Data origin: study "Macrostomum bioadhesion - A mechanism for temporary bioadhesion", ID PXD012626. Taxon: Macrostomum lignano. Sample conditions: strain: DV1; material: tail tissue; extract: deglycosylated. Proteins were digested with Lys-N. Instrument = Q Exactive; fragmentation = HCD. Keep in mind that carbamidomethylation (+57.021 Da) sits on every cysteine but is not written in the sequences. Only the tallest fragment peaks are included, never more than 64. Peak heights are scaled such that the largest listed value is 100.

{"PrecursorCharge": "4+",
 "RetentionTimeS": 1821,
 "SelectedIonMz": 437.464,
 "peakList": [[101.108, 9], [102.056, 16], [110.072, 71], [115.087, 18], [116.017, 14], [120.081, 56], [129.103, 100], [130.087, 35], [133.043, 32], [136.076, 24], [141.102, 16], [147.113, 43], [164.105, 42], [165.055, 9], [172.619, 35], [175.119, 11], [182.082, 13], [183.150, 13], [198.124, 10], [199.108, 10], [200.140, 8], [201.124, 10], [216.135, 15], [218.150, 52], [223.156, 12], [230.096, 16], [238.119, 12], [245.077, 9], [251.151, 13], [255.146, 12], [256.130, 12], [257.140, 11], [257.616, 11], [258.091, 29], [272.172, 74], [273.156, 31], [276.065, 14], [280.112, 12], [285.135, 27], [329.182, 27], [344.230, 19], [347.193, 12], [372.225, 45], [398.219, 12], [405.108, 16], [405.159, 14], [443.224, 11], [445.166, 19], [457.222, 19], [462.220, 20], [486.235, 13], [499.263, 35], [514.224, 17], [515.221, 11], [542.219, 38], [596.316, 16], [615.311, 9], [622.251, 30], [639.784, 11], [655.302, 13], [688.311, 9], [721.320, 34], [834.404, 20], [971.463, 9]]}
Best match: KSGVPCFHIVCDEAK
Estimated confidence: 0.99
Alternative assignments: none
Theoretical neutral mass: 1745.8229 Da | Intensity explained: 72% | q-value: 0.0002
Peak annotations: 101.108 a1; 102.056 immonium E; 110.072 immonium H; 120.081 immonium F; 129.103 y1-H2O; 130.087 y1-NH3; 133.043 immonium C(cam); 147.113 y1; 198.124 b2-H2O; 199.108 b2-NH3; 200.140 y2-H2O; 201.124 y2-NH3; 216.135 b2; 218.150 y2; 223.156 internal-HI-CO; 230.096 internal-PC-CO; 245.077 internal-DE; 251.151 internal-HI; 255.146 b3-H2O; 256.130 b3-NH3; 257.140 internal-FH-CO; 258.091 internal-PC; 273.156 b3; 276.065 internal-CD; 285.135 internal-FH; 329.182 y3-H2O; 344.230 a4; 347.193 y3; 372.225 b4; 398.219 internal-FHI; 405.108 internal-CDE; 405.159 internal-PCF; 445.166 internal-CFH; 457.222 b8 2+; 462.220 y4; 486.235 y8 2+; 542.219 internal-PCFH; 622.251 y5; 639.784 y10 2+; 655.302 internal-PCFHI; 688.311 y11 2+; 721.320 y6; 834.404 y7; 971.463 y8